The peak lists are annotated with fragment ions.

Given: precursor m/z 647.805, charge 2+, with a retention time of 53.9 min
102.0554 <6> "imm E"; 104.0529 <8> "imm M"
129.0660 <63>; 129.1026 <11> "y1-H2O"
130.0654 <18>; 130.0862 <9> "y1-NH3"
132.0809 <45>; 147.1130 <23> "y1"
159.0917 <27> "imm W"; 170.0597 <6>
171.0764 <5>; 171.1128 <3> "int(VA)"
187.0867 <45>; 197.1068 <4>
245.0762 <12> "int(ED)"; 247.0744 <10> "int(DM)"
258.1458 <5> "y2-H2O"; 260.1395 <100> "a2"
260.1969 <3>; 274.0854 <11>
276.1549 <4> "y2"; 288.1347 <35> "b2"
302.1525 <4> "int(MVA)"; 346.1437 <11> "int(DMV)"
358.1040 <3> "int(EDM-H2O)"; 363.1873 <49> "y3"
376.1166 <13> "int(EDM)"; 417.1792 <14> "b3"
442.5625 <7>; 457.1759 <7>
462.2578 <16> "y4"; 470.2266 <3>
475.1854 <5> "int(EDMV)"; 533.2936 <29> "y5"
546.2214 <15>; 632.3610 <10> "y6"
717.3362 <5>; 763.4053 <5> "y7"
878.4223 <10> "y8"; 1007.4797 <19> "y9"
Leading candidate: TWEDMVAVSEK
Match probability: 0.99
Next best: n/a
Mods: none
Elemental formula: C56H87N13O20S
Monoisotopic mass: 1293.5911 Da
Precursor neutral mass: 1293.595 Da

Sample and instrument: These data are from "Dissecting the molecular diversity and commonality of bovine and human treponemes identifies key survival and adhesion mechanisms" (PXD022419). Digestion of the proteins employed trypsin. The instrument used was Q Exactive.